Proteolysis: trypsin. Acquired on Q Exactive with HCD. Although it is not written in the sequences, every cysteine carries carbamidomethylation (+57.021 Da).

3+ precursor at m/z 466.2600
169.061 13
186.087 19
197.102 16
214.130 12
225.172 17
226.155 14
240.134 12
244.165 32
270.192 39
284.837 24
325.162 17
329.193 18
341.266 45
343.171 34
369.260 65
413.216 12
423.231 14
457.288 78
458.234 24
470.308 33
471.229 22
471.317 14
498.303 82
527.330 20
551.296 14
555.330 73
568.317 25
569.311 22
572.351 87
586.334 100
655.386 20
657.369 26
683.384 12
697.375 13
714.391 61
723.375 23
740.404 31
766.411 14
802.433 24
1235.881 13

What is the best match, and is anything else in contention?
RLVEGQGAEGRPK - 99%

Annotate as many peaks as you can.
int. GQ 186.087
int. GR 214.130
y2-H2O 226.155
y2 244.165
b2 270.192
int. EGR-H2O 325.162
y6^2+ 329.193
a3 341.266
int. EGR 343.171
b3 369.260
y8-NH3^2+ 413.216
y4 457.288
a4 470.308
b4 498.303
a5 527.330
b5 555.330
y5-H2O 568.317
y5-NH3 569.311
y5 586.334
a6 655.386
y6 657.369
b6 683.384
y7 714.391
b7-NH3 723.375
b7 740.404

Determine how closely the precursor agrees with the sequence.
The calculated value is m/z 466.2600, and the resulting error is -0.1 ppm.

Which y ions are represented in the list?
y2, y4, y5, y6 and y7.

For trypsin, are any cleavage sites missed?
1, namely after R1.